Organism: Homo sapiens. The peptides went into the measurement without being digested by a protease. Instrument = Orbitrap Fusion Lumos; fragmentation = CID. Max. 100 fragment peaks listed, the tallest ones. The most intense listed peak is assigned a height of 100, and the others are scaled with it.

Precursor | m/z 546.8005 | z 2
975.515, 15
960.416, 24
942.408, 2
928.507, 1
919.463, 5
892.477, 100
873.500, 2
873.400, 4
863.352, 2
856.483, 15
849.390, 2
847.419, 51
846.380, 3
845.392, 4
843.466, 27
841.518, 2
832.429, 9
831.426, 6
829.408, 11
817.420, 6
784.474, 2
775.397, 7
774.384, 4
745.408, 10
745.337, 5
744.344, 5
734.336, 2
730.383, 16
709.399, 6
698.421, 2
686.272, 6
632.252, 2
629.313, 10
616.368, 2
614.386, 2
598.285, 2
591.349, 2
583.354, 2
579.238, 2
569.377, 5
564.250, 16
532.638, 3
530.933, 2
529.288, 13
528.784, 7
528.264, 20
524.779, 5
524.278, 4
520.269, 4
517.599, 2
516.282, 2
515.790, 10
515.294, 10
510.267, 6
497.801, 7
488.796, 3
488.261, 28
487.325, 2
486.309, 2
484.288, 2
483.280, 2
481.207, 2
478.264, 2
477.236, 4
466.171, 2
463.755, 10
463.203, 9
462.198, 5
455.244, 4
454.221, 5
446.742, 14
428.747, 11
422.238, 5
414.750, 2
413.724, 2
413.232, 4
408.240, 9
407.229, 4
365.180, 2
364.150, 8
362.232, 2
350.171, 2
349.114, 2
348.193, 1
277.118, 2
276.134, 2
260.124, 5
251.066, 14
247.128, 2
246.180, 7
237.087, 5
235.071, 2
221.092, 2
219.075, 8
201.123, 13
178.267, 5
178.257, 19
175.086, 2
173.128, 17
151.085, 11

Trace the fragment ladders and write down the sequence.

The uncharged mass of the precursor at m/z 546.8005 (2+) is 1091.586 Da.

Stepping through the y ions from the C-terminus, beginning from water plus a proton (19.018):
y2 246.180: +227.162 = perhaps K + V (order unknown)
y4 487.325: +241.145 = perhaps L/I + Q (order unknown)
y5 616.368: +129.043 = E
y6 745.408: +129.040 = E
y7 892.477: +147.069 = F
Gap from the last y ion to MH+: 200.12 = perhaps L/I + S, or T + V (order unknown)

Beginning at a proton (1.007), read the b ions from the N-terminus:
b2 201.123: +200.116 = perhaps L/I + S, or T + V (order unknown)
b3 348.193: +147.070 = F
b4 477.236: +129.043 = E
b6 734.336: +257.100 = perhaps A + W, or E + Q (order unknown)
b7 847.419: +113.083 = L/I
b8 975.515: +128.096 = K
Last b ion to whole peptide (MH+, less water): 99.07 = V

Between the cleavages of b 734.336 and y 487.325, by the precursor mass: 128.06 = Q

These singly charged ions give only part of the sequence: (200.116 Da)FEEQLKV. Read L as L or I.

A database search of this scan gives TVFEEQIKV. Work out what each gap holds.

200.116 = TV (calculated 200.116)
Calculated mass 1091.586 Da; observed 1091.586 Da.

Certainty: 99%
Labelled peaks: y2 at 246.180, y4 at 487.325, y5 at 616.368, y6 at 745.408, y7 at 892.477, y7(2+) at 446.742, b2 at 201.123, b3 at 348.193, b4 at 477.236, b6 at 734.336, b7 at 847.419, b8 at 975.515, b8(2+) at 488.261, b7-H2O at 829.408, a2 at 173.128
Looks chimeric with: ETSPITDTDL, charge 2, m/z 546.26; its peaks: y2 at 247.128, y4 at 463.203, b5 at 528.264, y5 at 564.250, b6 at 629.313, b7 at 744.344, y7 at 774.384, b8 at 845.392, b9 at 960.416